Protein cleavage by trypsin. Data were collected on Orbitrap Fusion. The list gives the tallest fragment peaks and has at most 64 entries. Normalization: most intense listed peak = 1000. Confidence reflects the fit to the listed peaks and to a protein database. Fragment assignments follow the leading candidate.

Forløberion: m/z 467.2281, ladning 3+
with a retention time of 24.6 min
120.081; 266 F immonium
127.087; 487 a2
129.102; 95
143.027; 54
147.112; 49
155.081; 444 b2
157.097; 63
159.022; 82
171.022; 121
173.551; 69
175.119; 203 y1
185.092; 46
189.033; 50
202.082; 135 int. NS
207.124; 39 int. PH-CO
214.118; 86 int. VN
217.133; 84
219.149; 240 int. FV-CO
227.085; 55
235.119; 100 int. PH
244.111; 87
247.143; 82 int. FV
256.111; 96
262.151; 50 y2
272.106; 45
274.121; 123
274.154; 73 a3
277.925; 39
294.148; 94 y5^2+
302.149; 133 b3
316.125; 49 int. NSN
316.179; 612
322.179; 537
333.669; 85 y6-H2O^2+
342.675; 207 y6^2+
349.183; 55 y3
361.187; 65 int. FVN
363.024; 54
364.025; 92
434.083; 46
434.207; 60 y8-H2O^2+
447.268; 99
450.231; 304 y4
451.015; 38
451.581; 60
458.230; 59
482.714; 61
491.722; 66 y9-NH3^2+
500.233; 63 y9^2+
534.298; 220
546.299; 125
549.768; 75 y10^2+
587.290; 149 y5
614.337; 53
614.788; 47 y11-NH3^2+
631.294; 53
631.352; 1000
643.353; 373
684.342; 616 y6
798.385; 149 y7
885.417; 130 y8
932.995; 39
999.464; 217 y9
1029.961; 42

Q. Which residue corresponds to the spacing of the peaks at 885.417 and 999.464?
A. For a gap of 114.047, the match is asparagine (N), with residue mass 114.043.

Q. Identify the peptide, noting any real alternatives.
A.
* GPFVNSNPHTSSR (very high, 99%)

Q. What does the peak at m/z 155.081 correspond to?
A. m/z: 155.081 | Ion: b2 | Description: the first 2 residues (GP), charge 1+

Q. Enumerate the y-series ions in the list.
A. y1, y2, y3, y4, y5, y6, y7, y8, y9 and y10.

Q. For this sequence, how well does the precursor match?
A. Theory gives m/z 467.2286; the error is then -1.1 ppm.